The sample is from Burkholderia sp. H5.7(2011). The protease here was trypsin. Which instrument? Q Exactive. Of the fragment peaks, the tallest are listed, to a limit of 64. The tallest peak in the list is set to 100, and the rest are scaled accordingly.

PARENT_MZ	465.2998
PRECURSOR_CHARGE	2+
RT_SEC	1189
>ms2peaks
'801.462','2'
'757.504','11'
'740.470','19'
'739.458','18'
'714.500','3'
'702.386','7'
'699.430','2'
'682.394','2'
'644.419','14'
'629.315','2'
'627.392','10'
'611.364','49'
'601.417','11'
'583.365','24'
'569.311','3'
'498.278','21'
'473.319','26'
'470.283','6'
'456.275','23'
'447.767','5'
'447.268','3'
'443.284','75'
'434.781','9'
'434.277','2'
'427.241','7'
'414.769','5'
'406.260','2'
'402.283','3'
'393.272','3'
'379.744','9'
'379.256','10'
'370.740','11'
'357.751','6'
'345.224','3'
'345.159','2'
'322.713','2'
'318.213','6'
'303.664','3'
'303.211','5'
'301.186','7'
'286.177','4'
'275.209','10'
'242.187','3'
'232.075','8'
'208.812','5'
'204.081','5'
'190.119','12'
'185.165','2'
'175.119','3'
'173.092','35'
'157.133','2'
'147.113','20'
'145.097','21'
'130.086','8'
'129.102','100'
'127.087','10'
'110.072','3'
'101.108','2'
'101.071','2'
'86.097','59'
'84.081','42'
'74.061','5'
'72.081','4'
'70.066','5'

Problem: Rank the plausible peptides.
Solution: TAIK[Carbamyl]AVRK (prob. 90%)

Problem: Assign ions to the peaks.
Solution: 147.113 y1, 303.211 y2, 402.283 y3, 473.319 y4, 644.419 y5, 322.713 y5^2, 757.504 y6, 379.256 y6^2, 414.769 y7^2, 173.092 b2, 286.177 b3, 627.392 b6, 129.102 y1-H2O, 130.086 y1-NH3, 740.470 y6-NH3, 370.740 y6-NH3^2, 406.260 y7-NH3^2, 74.061 a1, 145.097 a2, 72.081 immonium V, 84.081 immonium K-NH3, 86.097 immonium L/I, 101.108 immonium K

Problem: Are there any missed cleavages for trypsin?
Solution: The chain stayed uncut after R7, which makes 1.

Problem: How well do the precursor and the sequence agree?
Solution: Theoretical m/z = 465.2982, thus error = +3.5 ppm.

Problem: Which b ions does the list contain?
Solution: b2, b3 and b6.